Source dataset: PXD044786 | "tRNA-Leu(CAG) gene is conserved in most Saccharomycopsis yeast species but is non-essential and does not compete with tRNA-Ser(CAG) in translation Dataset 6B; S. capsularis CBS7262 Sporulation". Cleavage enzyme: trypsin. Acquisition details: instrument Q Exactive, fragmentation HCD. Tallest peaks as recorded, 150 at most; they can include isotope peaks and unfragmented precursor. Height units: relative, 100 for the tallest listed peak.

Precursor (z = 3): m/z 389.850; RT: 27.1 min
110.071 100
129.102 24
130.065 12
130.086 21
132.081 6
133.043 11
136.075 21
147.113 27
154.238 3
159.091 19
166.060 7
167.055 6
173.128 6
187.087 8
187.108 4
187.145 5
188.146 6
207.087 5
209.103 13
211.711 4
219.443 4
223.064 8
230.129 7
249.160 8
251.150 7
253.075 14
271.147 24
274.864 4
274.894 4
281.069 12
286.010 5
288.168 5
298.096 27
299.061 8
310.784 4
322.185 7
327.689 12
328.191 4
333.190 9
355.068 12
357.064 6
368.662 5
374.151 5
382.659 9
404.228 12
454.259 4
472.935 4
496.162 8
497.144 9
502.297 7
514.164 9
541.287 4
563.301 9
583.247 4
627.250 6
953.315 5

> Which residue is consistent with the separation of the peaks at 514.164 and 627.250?
The match is leucine or isoleucine (L/I): gap 113.086, residue mass 113.084.

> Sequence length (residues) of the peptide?
Residues: 9.

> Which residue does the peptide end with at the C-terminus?
Lysine [K].

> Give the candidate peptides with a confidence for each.
C(+57.02)HTDLHAWK (high, 99%)

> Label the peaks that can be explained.
mz,ion
147.113,y1
333.190,y2
404.228,y3
541.287,y4
271.147,y4(2+)
327.689,y5(2+)
298.096,b2
514.164,b4
627.250,b5
382.659,b6(2+)
129.102,y1-H2O
130.086,y1-NH3
496.162,b4-H2O
133.043,a1
209.103,internal HA
251.150,internal LH
322.185,internal LHA
110.071,imm(H)
159.091,imm(W)
328.191,y5(2+) isotope

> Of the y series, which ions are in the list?
y1, y2, y3, y4 and y5.

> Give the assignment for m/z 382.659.
The ion b6(2+) gives the peak at m/z 382.659; it corresponds to the first 6 residues (CHTDLH), charge 2+.